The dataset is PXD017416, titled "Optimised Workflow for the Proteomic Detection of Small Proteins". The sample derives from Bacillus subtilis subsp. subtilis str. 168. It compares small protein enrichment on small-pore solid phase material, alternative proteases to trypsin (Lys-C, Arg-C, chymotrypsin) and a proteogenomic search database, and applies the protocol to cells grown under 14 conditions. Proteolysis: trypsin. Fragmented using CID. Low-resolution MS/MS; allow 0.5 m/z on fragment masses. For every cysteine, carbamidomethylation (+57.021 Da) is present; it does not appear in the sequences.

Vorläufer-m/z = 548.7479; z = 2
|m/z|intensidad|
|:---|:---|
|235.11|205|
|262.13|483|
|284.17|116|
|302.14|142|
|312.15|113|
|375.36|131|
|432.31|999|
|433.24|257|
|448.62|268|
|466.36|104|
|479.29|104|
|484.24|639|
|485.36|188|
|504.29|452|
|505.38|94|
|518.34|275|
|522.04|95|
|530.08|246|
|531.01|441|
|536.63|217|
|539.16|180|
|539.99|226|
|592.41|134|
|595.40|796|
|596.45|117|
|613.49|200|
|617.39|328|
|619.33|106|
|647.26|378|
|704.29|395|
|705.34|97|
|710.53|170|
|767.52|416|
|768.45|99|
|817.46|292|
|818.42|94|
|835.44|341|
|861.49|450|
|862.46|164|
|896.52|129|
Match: EAEGDYGLSR
Assignment confidence: 99%
Close rivals: none close
Modifications: none; Molecular formula: C45H69N13O19; Mass error: -1.8 ppm; Matched intensity: 59%; Bonds covered: 7 of 9; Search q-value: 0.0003; Species: Bacillus subtilis; Residues the ladder does not order: E1-A2, S9-R10
Assigned peaks: y2 at 262.13; y3 at 375.36; y4 at 432.31; y5 at 595.40; y6 at 710.53; y7 at 767.52; y8 at 896.52; b8 at 835.44; b3-18 at 312.15; b6-18 at 647.26; b7-18 at 704.29; b8-18 at 817.46; a3 at 302.14; y9^2+ or b5-18 at 484.24; p-18^2+ at 539.99; y4 isotope at 433.24; y5 isotope at 596.45; b7-18 isotope at 705.34; y7 isotope at 768.45; b8-18 isotope at 818.42